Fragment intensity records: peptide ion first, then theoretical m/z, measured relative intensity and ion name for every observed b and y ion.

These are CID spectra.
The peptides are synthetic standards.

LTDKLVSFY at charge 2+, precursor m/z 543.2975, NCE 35
- 182.081 <30> y1
- 215.139 <12> b2
- 286.176 <1> b5^2
- 329.150 <24> y2
- 330.166 <5> b3
- 335.710 <1> b6^2
- 416.182 <44> y3
- 436.232 <1> y7^2
- 452.761 <11> b8^2
- 458.261 <5> b4
- 486.755 <2> y8^2
- 515.250 <11> y4
- 571.345 <9> b5
- 628.334 <3> y5
- 670.413 <100> b6
- 756.429 <4> y6
- 757.445 <30> b7
- 871.456 <47> y7
- 904.514 <81> b8
- 972.504 <7> y8

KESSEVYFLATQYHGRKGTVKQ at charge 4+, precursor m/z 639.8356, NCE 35
- 238.147 <1> y4^2
- 258.145 <1> b2
- 266.658 <1> y5^2
- 272.840 <1> y7^3
- 275.171 <1> y2
- 281.129 <1> b5^2
- 330.664 <1> b6^2
- 330.706 <1> y6^2
- 337.533 <1> y9^3
- 345.177 <1> b3
- 374.240 <1> y3
- 391.888 <1> y10^3
- 408.756 <1> y7^2
- 412.195 <3> b7^2
- 434.574 <1> y11^3
- 437.267 <4> y8^2
- 468.257 <5> y12^3
- 485.729 <9> b8^2
- 491.936 <8> y13^3
- 505.796 <6> y9^2
- 529.630 <12> y14^3
- 532.309 <4> y5
- 542.271 <3> b9^2
- 561.251 <5> b5
- 561.939 <2> b14^3
- 577.790 <1> b10^2
- 578.653 <19> y15^3
- 580.946 <1> b15^3
- 587.328 <9> y10^2
- 628.314 <2> b11^2
- 632.979 <3> b16^3
- 633.008 <3> y16^3
- 651.357 <6> y11^2
- 660.320 <21> b6
- 660.404 <21> y6
- 666.030 <3> y17^3
- 675.678 <6> b17^3
- 692.343 <1> b12^2
- 701.881 <51> y12^2
- 728.367 <22> b19^3
- 737.400 <100> y13^2
- 767.066 <5> y20^3
- 793.942 <61> y14^2
- 804.089 <59> b21^3
- 810.080 <25> y21^3
- 816.505 <1> y7
- 823.383 <23> b7
- 842.404 <3> b14^2
- 867.476 <44> y15^2
- 873.526 <1> y8
- 948.966 <19> b16^2
- 949.008 <19> y16^2
- 970.452 <18> b8
- 998.542 <3> y17^2
- 1010.585 <1> y9
- 1041.524 <1> b18^2
- 1063.063 <1> y18^2
- 1083.536 <3> b9
- 1092.048 <1> b19^2
- 1106.579 <2> y19^2
- 1141.582 <4> b20^2
- 1150.095 <1> y20^2
- 1154.573 <1> b10
- 1173.649 <1> y10
- 1205.629 <1> b21^2
- 1214.616 <1> y21^2
- 1255.620 <1> b11
- 1383.679 <1> b12
- 1473.792 <1> y13
- 1546.742 <1> b13

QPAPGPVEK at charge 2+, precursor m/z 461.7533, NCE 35
- 147.113 <4> y1
- 226.119 <1> b2
- 265.153 <1> y5^2
- 276.155 <12> y2
- 297.156 <1> b3
- 313.679 <100> y6^2
- 349.198 <70> y7^2
- 375.224 <1> y3
- 397.724 <1> y8^2
- 451.230 <1> b5
- 472.277 <7> y4
- 529.298 <18> y5
- 548.283 <1> b6
- 626.351 <97> y6
- 647.351 <1> b7
- 697.388 <9> y7
- 776.394 <1> b8
- 794.441 <1> y8

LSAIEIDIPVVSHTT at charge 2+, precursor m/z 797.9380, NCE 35
- 272.160 <2> b3
- 358.172 <3> y3
- 370.701 <1> y7^2
- 385.245 <6> b4
- 427.243 <5> y8^2
- 445.204 <7> y4
- 484.756 <1> y9^2
- 514.287 <15> b5
- 541.298 <1> y10^2
- 544.273 <8> y5
- 605.819 <1> y11^2
- 627.371 <15> b6
- 643.341 <2> y6
- 662.361 <3> y12^2
- 687.885 <2> b13^2
- 697.880 <3> y13^2
- 738.409 <7> b14^2
- 740.394 <100> y7
- 741.396 <22> y14^2
- 742.398 <29> b7
- 853.478 <21> y8
- 855.482 <37> b8
- 952.535 <1> b9
- 968.505 <61> y9
- 1051.603 <6> b10
- 1081.589 <40> y10
- 1150.672 <7> b11
- 1210.631 <37> y11
- 1237.704 <2> b12
- 1323.715 <3> y12
- 1374.763 <1> b13
- 1394.753 <1> y13
- 1481.785 <1> y14

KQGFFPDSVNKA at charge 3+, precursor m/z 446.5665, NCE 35
- 129.084 <3> b2^2
- 216.134 <1> y4^2
- 218.150 <1> y2
- 231.129 <1> b4^2
- 257.161 <1> b2
- 259.650 <4> y5^2
- 304.663 <38> b5^2
- 314.182 <1> b3
- 317.164 <1> y6^2
- 332.193 <17> y3
- 353.190 <19> b6^2
- 365.690 <100> y7^2
- 410.703 <27> b7^2
- 431.261 <14> y4
- 439.224 <14> y8^2
- 461.251 <13> b4
- 503.753 <7> b9^2
- 512.759 <3> y9^2
- 518.293 <16> y5
- 541.269 <1> y10^2
- 560.775 <7> b10^2
- 605.299 <1> y11^2
- 608.319 <66> b5
- 624.822 <10> b11^2
- 633.320 <11> y6
- 705.372 <1> b6
- 730.373 <24> y7
- 820.399 <2> b7
- 877.441 <1> y8
- 907.431 <1> b8
- 1006.499 <1> b9
- 1120.542 <1> b10